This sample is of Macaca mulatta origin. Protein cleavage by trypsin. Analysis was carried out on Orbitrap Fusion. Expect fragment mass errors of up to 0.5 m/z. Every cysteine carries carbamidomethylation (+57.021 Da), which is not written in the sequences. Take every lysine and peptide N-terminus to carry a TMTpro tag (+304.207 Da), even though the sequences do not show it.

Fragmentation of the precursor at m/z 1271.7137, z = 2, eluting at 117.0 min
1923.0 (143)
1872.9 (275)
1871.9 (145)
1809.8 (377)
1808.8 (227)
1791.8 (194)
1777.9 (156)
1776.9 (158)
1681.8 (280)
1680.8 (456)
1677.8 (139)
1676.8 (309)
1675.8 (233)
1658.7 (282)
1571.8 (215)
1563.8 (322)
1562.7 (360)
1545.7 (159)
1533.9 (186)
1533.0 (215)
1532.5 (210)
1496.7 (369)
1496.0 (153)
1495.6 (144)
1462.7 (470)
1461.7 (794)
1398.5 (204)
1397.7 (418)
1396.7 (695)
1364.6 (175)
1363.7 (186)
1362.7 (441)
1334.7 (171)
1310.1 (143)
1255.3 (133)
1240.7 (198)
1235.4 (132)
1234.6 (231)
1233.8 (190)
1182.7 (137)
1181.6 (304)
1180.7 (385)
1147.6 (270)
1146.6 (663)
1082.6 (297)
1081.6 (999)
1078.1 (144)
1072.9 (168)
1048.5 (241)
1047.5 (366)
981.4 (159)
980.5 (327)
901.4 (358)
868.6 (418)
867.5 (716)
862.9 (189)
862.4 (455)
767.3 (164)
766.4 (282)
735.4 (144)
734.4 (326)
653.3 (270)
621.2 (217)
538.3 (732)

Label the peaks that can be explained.
y2 +SK: 538.3
y3 +D: 653.3
y4 +L: 766.4
y5 +T: 867.5
y6 +L: 980.5
y7 +T: 1081.6
y8 +V: 1180.7
y10 +SE: 1396.7
y11 +V: 1495.6
y13 +GQ: 1680.8
y14 +Q: 1808.8
b3 +TSQ: 621.2
b4 +I: 734.4
b5 +Q: 862.4
b7 +GQ: 1047.5
b8 +V: 1146.6
b9 +S: 1233.8
b10 +E: 1362.7
b11 +V: 1461.7
b12 +T: 1562.7
b13 +L: 1675.8
b14 +T: 1776.9
y14-NH3: 1791.8
b6-H2O: 901.4
b12-NH3: 1545.7
b13-NH3: 1658.7
b15-H2O: 1871.9
b15-NH3: 1872.9
b4 isotope: 735.4
y4 isotope: 767.3
y5 isotope: 868.6
y6 isotope: 981.4
b7 isotope: 1048.5
y7 isotope: 1082.6
b8 isotope: 1147.6
y8 isotope: 1181.6
b10 isotope: 1363.7
y10 isotope: 1397.7
b11 isotope: 1462.7
b12 isotope: 1563.8
y13 isotope: 1681.8
b14 isotope: 1777.9

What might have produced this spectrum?
  TSQIQGQVSEVTLTLDSK (prob. 99%)

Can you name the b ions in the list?
b3, b4, b5, b7, b8, b9, b10, b11, b12, b13 and b14.